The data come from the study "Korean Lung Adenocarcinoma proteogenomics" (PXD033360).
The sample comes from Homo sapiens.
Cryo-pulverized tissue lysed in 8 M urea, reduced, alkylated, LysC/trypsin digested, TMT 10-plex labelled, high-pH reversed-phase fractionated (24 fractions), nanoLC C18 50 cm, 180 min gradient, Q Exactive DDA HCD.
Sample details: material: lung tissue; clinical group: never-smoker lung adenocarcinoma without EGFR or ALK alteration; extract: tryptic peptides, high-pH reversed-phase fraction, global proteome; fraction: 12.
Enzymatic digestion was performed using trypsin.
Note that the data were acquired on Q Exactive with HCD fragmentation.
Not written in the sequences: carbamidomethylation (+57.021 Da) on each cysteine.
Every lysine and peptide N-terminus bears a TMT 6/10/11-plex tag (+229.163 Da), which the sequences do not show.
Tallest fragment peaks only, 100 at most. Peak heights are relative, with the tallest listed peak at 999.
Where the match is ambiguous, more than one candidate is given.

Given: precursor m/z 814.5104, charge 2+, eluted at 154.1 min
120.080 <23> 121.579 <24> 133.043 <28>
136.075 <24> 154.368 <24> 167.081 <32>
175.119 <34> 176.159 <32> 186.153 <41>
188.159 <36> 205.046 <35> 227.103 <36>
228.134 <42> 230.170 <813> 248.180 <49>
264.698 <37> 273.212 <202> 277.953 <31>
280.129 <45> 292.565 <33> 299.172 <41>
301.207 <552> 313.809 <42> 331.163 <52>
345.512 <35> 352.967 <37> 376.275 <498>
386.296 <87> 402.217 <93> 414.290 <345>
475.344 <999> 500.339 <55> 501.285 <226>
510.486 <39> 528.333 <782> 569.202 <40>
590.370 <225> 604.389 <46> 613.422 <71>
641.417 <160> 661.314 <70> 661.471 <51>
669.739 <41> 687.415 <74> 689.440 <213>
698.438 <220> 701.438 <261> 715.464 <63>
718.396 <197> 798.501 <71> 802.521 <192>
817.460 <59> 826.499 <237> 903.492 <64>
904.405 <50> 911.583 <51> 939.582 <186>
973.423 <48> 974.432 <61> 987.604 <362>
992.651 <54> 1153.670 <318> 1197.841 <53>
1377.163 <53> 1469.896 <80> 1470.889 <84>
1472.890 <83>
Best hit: AINIGQLVDVK [99%]
Modified residues: only the fixed ones
Formula: C68[13C]8H132N16[15N]2O20
Cleavages seen: 10 of 10
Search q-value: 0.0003
From protein: Protein RRP5 homolog (PDCD11, Q14690)
Protein positions: 632-642
Observed mass: 1627.006 Da
Stretches of unproven order: none
Fragment annotation:
- 228.134: int. IN
- 230.170: intact tag
- 273.212: a1
- 299.172: int. IGQ
- 301.207: b1
- 376.275: y1
- 386.296: a2
- 414.290: b2
- 475.344: y2
- 500.339: a3
- 528.333: b3
- 590.370: y3
- 613.422: a4
- 641.417: b4
- 689.440: y4
- 698.438: b5
- 798.501: a6
- 802.521: y5
- 826.499: b6
- 911.583: a7
- 939.582: b7
- 987.604: y7
- 1153.670: b9